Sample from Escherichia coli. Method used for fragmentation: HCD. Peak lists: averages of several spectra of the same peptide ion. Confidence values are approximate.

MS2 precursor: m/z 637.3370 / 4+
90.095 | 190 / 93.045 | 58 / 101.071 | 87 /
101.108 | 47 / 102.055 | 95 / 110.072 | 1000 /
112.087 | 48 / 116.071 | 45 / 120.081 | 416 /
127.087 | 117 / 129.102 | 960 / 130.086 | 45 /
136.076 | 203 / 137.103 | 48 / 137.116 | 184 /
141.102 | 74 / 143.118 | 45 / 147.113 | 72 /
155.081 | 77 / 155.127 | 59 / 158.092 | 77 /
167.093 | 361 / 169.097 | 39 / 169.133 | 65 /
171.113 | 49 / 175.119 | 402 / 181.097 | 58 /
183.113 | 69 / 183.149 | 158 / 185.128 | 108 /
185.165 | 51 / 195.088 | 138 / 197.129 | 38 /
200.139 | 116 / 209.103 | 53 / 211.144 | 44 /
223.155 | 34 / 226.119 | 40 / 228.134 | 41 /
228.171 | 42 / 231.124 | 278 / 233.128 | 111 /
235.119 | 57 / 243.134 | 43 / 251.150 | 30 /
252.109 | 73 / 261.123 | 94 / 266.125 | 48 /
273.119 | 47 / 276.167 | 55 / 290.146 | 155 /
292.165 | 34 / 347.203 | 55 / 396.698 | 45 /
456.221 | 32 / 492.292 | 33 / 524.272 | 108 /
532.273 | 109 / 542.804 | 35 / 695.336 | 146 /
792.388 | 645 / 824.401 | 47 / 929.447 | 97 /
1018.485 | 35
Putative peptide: KVIGHLAH[+57.0215]GNLEYKHPYLEDR, possible, 40% / KVIGH[+57.0215]LAHGNLEYKHPYLEDR, unlikely, 35% / KVIGHLAHGNLEYK[+57.0215]HPYLEDR, unlikely, 10%
The peaks do not settle the modification site.
Fragment annotation, assuming the first: 110.07 imm(H), 792.39 y6+, 175.12 y1+, 136.08 imm(Y), 290.15 y2+, 695.34 y5+, 532.27 y4+, 929.45 y7+, 102.06 imm(E), 158.09 y1-NH3+, 112.09 imm(R-NH3), 273.12 y2-NH3+, 101.11 a1+, 396.70 y6++, 211.14 b2-NH3+, 228.17 b2+, 542.80 b10++, 456.22 y7-H2O++